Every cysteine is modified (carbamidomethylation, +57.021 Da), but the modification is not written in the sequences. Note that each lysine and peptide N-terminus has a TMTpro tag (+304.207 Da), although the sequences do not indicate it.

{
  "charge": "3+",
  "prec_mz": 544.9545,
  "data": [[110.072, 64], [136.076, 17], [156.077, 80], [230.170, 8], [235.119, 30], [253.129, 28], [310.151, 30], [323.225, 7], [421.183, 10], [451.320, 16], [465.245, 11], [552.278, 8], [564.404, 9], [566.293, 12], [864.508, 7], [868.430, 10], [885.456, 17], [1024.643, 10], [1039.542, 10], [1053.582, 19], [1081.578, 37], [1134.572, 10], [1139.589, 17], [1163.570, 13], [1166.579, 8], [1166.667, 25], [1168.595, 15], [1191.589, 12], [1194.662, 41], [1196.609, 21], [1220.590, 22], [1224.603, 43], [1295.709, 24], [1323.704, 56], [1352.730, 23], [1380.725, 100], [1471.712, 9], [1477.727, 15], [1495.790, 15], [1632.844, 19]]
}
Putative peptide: CTYRPVLEGPH
Probability: 99%
Modifications: only the fixed ones; Formula: C66[13C]7H114N18[15N]2O20S; Intensity explained: 71%; Bonds covered: 8 of 10; From protein: Filamin-C (FLNC, A0A9F5IMK9); Protein positions: 441-451; Species: Python bivittatus; Residues whose order the peaks leave open: Y3-R4, P5-V6
Fragment ions:
| m/z | ion |
|---|---|
| 156.077 | y1 |
| 253.129 | y2 |
| 310.151 | y3 |
| 552.278 | y5 |
| 465.245 | b1 |
| 566.293 | b2 |
| 885.456 | b4 |
| 1081.578 | b6 |
| 1194.662 | b7 |
| 1323.704 | b8 |
| 1380.725 | b9 |
| 235.119 | y2-H2O |
| 421.183 | y4-H2O |
| 868.430 | b4-NH3 |
| 1053.582 | a6 |
| 1166.667 | a7 |
| 1295.709 | a8 |
| 1352.730 | a9 |
| 1632.844 | precursor |
| 110.072 | H immonium |
| 136.076 | Y immonium |

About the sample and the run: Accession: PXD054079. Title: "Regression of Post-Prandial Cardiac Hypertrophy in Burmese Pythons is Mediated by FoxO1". Taxonomy: Python bivittatus. Recorded for this sample: material: heart ventricle tissue; mixed: pooled feeding timepoints (TMT multiplex). Digestion enzyme: trypsin. Data acquired on Q Exactive HF-X. Peaks come from MaxQuant's processed lists, in which most multiply charged fragments are given as 1+.